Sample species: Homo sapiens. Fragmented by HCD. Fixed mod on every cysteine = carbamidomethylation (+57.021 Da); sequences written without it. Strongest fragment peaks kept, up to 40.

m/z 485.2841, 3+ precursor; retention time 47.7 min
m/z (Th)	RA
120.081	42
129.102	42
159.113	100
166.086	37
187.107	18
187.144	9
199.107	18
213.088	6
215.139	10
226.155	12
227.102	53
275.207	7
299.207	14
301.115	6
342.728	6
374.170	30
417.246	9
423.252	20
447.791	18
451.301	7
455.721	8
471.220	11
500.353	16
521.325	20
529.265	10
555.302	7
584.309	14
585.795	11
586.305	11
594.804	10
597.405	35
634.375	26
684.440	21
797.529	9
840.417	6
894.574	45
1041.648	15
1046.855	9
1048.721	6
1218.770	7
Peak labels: a2+ = 159.113, internal PE = 227.102, y8+ = 894.574, F immonium = 120.081, y1-H2O+ = 129.102, y5+ = 597.405, internal PEF = 374.170, y11++ = 634.375, y6+ = 684.440, y9++ = 521.325, y11+++ = 423.252, y8++ = 447.791, b2+ = 187.107, internal PE-CO = 199.107, y4+ = 500.353, y9+ = 1041.648, internal PEFPL = 584.309, y5++ = 299.207, internal PK = 226.155, internal PEFP = 471.220, y7+ = 797.529, y2+ = 275.207, internal PPKK = 451.301, y6++ = 342.728
Likeliest peptide: SVPEFPLSPPKKK [almost certain]
Modified residues: none
Precursor error: -2.5 ppm
Neutral mass: 1452.830 Da
Order taken from the database: S1-V2, P3-E4, P10-K11